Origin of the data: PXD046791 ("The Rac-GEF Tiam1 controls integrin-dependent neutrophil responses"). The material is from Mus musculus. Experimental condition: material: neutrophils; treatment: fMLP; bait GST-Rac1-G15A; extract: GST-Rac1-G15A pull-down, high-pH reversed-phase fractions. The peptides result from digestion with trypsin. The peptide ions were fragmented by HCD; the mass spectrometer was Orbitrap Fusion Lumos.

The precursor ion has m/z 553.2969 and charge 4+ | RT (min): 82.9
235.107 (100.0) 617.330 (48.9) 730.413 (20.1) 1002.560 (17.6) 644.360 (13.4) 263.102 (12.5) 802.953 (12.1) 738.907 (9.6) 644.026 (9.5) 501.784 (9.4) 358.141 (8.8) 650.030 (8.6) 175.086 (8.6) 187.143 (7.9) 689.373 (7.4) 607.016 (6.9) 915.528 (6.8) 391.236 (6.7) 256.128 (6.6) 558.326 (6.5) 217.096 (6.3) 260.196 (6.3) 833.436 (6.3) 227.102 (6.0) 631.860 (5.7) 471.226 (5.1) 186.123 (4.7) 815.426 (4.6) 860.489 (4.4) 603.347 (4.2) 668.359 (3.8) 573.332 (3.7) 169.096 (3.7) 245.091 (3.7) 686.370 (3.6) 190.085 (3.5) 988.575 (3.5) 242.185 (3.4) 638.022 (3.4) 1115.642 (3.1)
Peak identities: y2 = 260.196, y3 = 391.236, y5 = 617.330, y6 = 730.413, y7 = 915.528, y8 = 1002.560, y8^2 = 501.784, y9 = 1115.642, y9^2 = 558.326, y10^2 = 631.860, y11^2 = 689.373, y12^2 = 738.907, y13^2 = 802.953, y14^3 = 573.332, y15^3 = 607.016, y16^3 = 650.030, b2 = 263.102, b7 = 833.436, y2-18 = 242.185, b2-18 = 245.091, b7-18 = 815.426, a2 = 235.107, int(PE) = 227.102, int(PEM) = 358.141, int(LPEM) = 471.226
Assignment: DFETLKVDFLSK[Carbamidomethyl]LPEMLK
Confidence in the match: highly likely
Lower-ranked matches: none found
Modifications: carbamidomethylation on K12 | Elemental formula: C102H164N22O30S | Monoisotopic mass: 2209.1704 Da | Mass error: -5.4 ppm | Share of listed intensity explained: 79% | Bonds covered: 14 of 17 | From protein: Glutathione S-transferase class-mu 26 kDa isozyme (P08515) | Order not shown by the fragments: D1-F2, P14-E15, L17-K18